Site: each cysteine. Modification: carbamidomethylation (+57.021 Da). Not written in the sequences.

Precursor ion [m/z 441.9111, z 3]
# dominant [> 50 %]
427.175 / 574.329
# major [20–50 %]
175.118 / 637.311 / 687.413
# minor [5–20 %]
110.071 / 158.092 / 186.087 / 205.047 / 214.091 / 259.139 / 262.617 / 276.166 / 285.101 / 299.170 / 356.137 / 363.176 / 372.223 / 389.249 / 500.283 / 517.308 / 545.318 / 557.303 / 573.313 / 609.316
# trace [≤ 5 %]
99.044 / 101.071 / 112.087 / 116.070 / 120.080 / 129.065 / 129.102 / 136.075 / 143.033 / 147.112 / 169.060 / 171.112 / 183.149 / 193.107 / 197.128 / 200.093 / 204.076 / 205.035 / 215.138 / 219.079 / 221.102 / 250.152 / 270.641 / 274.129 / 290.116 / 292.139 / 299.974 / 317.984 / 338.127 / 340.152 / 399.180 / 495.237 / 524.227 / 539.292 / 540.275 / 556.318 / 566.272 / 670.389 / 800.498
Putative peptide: HM[+15.9949]AAPLIGQLTR
Confidence: confident
Modifications: oxidation on M2; Molecular formula: C57H98N18O16S; Theoretical neutral mass: 1322.7129 Da; Measured neutral mass: 1322.711 Da
Identified fragments: y1 +R = 175.118, y2 +T = 276.166, y3 +L = 389.249, y4 +Q = 517.308, y5 +G = 574.329, y6 +I = 687.413, y7 +L = 800.498, b2 +HM[+15.9949] = 285.101, b3 +A = 356.137, b4 +A = 427.175, b4 2+ = 214.091, b5 +P = 524.227, b5 2+ = 262.617, b6 +L = 637.311, y1-NH3 = 158.092, y2-NH3 = 259.139, y3-NH3 = 372.223, y4-NH3 = 500.283, y4-H2O 2+ = 250.152, y5-H2O = 556.318, y5-NH3 = 557.303, y6-NH3 = 670.389, b2-CH4SO = 221.102, b3-CH4SO = 292.139, b3-H2O = 338.127, b4-CH4SO = 363.176, b6-CH4SO = 573.313, a4 = 399.180, a6 = 609.316, int(IG) = 171.112, int(GQ) = 186.087, int(LT-H2O) = 197.128, int(LT) = 215.138, int(M[+15.9949]A) = 219.079, int(M[+15.9949]AA) = 290.116, int(IGQ) = 299.170, immonium Q = 101.071, immonium H = 110.071, immonium R-NH3 = 112.087

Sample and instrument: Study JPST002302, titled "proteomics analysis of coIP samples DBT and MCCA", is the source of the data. Taxon: Mus musculus. Recorded for this sample: genotype: wild type; treatment: anti-MCCA antibody pull-down. Digestion protease: trypsin. Recorded with HCD fragmentation (instrument: Q Exactive).